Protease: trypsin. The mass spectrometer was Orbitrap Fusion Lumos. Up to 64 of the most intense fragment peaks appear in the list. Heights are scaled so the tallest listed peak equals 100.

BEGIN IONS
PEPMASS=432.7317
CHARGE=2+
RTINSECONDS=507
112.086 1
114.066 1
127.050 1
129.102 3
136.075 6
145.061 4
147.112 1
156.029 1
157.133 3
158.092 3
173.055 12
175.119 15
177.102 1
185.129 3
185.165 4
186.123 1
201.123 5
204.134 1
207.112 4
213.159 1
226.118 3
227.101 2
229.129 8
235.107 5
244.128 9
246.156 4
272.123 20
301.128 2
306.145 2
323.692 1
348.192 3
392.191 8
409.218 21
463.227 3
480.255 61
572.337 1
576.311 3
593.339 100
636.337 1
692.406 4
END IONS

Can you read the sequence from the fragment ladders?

The precursor at m/z 432.7317 with charge 2+ has a neutral mass of 863.449 Da.

Reading from the C-terminal end, the y series starts at water plus a proton (19.018):
y1 175.119: +156.101 = R
y2 246.156: +71.037 = A
y3 409.218: +163.062 = Y
y4 480.255: +71.037 = A
y5 593.339: +113.084 = L/I
y6 692.406: +99.067 = V
From: last y ion; to: whole peptide (MH+); difference: 172.05 = a gap, perhaps D + G

Start at 1.007 (a proton) and follow the b series from the N-terminus:
b2 173.055: +172.048 = a gap, perhaps D + G
b3 272.123: +99.068 = V

These singly charged ions give only part of the sequence: [172.048 Da]VLAYAR. Each L may be isoleucine.

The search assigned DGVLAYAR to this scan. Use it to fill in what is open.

DG weighs 172.048, for the gap of 172.048.
Calculated mass 863.450 Da; observed 863.449 Da.

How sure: very high
Annotation:
* 593.34 = y5
* 480.26 = y4
* 409.22 = y3
* 272.12 = b3
* 175.12 = y1
* 173.06 = b2
* 244.13 = a3
* 229.13 = y2-NH3
* 392.19 = y3-NH3
* 136.08 = imm(Y)
* 235.11 = AY internal
* 145.06 = a2
* 692.41 = y6
* 246.16 = y2
* 185.17 = VL-CO internal
* 207.11 = AY-CO internal
* 348.19 = LAY internal
* 157.13 = LA-CO internal
* 185.13 = LA internal
* 576.31 = y5-NH3
* 158.09 = y1-NH3
* 463.23 = y4-NH3
* 306.15 = AYA internal
* 213.16 = VL internal
* 112.09 = imm(R-NH3)